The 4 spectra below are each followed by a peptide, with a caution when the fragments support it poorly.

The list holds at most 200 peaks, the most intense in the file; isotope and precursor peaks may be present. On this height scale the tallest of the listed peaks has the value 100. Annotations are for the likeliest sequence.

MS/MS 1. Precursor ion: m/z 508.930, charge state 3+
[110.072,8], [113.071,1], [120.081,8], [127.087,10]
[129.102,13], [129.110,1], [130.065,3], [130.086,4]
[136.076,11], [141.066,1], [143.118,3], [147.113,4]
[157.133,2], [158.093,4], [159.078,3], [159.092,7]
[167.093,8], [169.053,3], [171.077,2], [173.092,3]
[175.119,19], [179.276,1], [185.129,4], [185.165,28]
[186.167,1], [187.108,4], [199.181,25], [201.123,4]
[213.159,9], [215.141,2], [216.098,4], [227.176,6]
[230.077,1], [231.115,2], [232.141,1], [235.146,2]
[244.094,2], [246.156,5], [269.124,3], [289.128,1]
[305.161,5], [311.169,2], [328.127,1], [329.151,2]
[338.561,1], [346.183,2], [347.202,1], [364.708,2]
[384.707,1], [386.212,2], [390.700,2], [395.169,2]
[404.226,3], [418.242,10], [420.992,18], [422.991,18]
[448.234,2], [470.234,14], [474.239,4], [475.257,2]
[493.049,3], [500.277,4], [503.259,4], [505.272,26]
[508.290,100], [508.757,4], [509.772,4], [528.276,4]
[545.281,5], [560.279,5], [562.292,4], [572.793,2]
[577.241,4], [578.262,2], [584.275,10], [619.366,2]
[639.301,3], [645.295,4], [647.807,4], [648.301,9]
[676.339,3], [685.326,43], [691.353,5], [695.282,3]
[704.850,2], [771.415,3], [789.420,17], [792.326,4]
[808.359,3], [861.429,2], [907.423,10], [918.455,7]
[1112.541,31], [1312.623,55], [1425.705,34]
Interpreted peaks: y1 (175.119), y2 (246.156), y3 (347.202), y4 (418.242), y5 (505.272), y8 (789.420), y9 (918.455), y10 (1112.541), y12 (1312.623), y13 (1425.705), b2 (213.159), b8 (907.423), y1-NH3 (158.093), y8-H2O (771.415), y8-H2O 2+ (386.212), y12-H2O 2+ (647.807), y12-NH3 2+ (648.301), a2 (185.165), parent-NH3 3+ (503.259), internal SA-H2O (141.066), internal LA-CO (157.133), internal SA (159.078), internal AT (173.092), internal LA (185.129), internal IS (201.123), internal AEH(+57.02) (395.169), imm H (110.072), a2 M+1 (186.167)
Best candidate: VLAEH(+57.02)EGNISATAR - 60%; VLAE(+57.02)HEGNISATAR - 10%
Positional isomers that this scan does not fully resolve.
Precursor neutral mass: 1523.768 Da

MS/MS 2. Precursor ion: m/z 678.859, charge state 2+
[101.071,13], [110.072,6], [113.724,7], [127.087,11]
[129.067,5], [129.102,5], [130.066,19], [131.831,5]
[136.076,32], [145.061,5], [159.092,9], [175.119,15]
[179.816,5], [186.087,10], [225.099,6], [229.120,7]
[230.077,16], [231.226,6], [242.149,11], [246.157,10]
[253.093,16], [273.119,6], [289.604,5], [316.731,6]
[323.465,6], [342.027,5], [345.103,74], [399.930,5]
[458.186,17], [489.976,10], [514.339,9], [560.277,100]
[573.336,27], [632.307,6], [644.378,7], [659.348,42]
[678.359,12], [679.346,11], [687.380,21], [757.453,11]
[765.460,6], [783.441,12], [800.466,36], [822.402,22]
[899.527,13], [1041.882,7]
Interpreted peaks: y5 (573.336), y6 (687.380), y7 (800.466), y8 (899.527), b2 (230.077), b3 (345.103), b4 (458.186), y1-H2O (129.102), y7-NH3 (783.441)
Best candidate: DNDLVINPTK(+43.01)GK - 80%; DNDLVINPTKGK(+43.01) - 5%
Positional isomers that this scan does not fully resolve.
Precursor neutral mass: 1355.703 Da

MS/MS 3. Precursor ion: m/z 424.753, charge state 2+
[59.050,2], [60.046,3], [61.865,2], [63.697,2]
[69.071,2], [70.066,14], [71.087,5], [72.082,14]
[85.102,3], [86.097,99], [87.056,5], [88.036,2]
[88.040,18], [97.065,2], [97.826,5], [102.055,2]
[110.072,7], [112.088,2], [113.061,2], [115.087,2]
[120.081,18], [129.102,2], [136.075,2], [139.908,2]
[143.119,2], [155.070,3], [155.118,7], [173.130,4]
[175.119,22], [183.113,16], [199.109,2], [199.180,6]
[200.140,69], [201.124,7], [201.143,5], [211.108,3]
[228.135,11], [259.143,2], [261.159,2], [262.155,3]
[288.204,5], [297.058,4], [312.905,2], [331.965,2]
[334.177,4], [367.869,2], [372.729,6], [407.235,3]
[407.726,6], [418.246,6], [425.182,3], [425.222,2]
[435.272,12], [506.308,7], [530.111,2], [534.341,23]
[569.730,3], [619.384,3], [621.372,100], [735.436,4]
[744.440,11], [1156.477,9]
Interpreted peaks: y1 (175.119), y2 (288.204), y3 (435.272), y4 (534.341), y5 (621.372), b2 (228.135), y3-NH3 (418.246), b2-NH3 (211.108), a1 (87.056), a2 (200.140), internal LS-CO (173.130), internal LS-H2O (183.113), internal LS (201.124), internal FL (261.159), internal SVF (334.177), imm S (60.046), imm V (72.082), imm L/I (86.097), imm R-NH3 (112.088), imm F (120.081), a2 M+1 (201.143)
Best candidate: NLSVFLR - 98%
Modifications: none; Theoretical neutral mass: 847.4916 Da; Intensity explained: 71%; Precursor neutral mass: 847.491 Da

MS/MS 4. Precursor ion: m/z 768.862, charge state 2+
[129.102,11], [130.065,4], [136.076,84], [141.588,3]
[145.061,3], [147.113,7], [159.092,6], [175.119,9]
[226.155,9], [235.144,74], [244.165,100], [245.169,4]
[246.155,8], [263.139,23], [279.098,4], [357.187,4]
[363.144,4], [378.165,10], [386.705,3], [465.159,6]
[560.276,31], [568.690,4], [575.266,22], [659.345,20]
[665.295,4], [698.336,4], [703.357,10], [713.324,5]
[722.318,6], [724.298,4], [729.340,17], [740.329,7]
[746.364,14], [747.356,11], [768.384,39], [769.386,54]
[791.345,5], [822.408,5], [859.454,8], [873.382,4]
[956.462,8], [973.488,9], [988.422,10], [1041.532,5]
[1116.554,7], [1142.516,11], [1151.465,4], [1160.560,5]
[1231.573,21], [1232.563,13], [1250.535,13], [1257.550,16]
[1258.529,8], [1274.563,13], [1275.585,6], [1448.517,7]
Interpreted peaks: y1 (147.113), y2 (244.165), y5 (575.266), y6 (746.364), y7 (859.454), y8 (973.488), b2 (263.139), b3 (378.165), b7 (791.345), y1-H2O (129.102), y2-H2O (226.155), y6-NH3 (729.340), y8-NH3 (956.462), y10-NH3 (1142.516), y11-NH3 (1257.550), a2 (235.144), internal YD (279.098), internal YDGE (465.159), imm Y (136.076), y2 M+1 (245.169)
Best candidate: VYDGENLK(+43.01)DTDPK - 90%
Modifications: carbamylation on K8; Theoretical neutral mass: 1535.7104 Da; Intensity explained: 55%; Precursor neutral mass: 1535.709 Da

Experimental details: Biological source: Pseudomonas aeruginosa BWHPSA046. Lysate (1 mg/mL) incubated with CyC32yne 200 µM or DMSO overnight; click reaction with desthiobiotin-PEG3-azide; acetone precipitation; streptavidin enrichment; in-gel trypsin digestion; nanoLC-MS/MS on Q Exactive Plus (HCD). Digestion of the proteins employed trypsin. Mass spectrometer used: Q Exactive Plus. Where isotope peaks gave a fragment's charge, it was converted to its singly charged m/z.